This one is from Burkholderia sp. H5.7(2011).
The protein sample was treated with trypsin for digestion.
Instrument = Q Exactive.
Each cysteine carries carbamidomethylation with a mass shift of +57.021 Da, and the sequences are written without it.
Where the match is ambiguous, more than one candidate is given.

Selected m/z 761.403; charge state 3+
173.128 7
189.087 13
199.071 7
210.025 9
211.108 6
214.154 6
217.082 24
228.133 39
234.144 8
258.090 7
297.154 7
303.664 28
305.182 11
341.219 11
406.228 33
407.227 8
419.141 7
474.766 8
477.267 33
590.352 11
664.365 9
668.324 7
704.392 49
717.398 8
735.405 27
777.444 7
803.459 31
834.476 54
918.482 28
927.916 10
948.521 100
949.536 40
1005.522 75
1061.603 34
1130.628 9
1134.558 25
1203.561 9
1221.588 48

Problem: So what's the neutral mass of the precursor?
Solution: It is 2281.187 Da, since (m/z − 1.00728) × 3 gives that value.

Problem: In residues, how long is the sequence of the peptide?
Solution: Its length is 23 residues.

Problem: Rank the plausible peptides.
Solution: VQIVHSAVGGISESDVNLATASK [confident, 99%]

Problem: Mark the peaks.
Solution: 189.09 (int. SE-28) | 199.07 (int. SE-18) | 211.11 (b2-17) | 217.08 (int. SE) | 228.13 (b2) | 234.14 (y2) | 305.18 (y3) | 341.22 (b3) | 406.23 (y4) | 419.14 (int. SESD) | 474.77 (b10^2) | 477.27 (y5) | 590.35 (y6) | 664.37 (b6) | 704.39 (y7) | 717.40 (b7-18) | 735.41 (b7) | 803.46 (y8) | 834.48 (b8) | 918.48 (y9) | 948.52 (b10) | 1005.52 (y10) | 1061.60 (b11) | 1130.63 (b12-18) | 1134.56 (y11) | 1203.56 (y12-18) | 1221.59 (y12)

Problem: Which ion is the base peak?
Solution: That peak, m/z 948.521, is b10: the first 10 residues (VQIVHSAVGG), charge 1+.

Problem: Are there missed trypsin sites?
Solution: None were missed.

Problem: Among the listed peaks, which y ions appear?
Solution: y2, y3, y4, y5, y6, y7, y8, y9, y10, y11 and y12.